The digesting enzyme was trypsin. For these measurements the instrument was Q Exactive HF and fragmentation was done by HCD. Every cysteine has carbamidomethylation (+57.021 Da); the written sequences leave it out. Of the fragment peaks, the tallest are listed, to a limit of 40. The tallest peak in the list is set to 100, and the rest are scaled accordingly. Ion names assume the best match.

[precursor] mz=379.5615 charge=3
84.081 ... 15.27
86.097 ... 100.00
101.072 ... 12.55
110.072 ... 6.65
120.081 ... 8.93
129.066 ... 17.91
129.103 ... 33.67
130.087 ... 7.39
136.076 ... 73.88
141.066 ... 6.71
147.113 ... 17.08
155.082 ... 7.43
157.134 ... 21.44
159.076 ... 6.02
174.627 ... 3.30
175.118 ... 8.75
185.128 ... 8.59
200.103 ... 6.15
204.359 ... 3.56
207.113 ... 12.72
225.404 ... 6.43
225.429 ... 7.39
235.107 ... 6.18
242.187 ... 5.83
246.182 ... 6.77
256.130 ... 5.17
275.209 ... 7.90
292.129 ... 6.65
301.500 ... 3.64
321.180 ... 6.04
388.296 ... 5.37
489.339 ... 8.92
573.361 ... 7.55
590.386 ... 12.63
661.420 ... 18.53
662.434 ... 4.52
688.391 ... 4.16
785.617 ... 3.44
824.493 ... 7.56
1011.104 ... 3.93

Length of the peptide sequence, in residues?
Residues: 11.

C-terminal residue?
Lysine, K.

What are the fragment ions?
84.081 -> imm K-NH3, 86.097 -> imm L/I, 101.072 -> int AG-CO, 129.066 -> int AG, 129.103 -> y1-H2O, 130.087 -> y1-NH3, 136.076 -> imm Y, 147.113 -> y1, 157.134 -> a2, 185.128 -> b2, 200.103 -> int AGA, 207.113 -> int AY-CO, 235.107 -> int AY, 242.187 -> int LK, 275.209 -> y2, 292.129 -> int GAY, 388.296 -> y3, 489.339 -> y4, 573.361 -> y5-NH3, 590.386 -> y5, 661.420 -> y6, 824.493 -> y7

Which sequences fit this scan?
LAGAYATTLKK, probability 0.99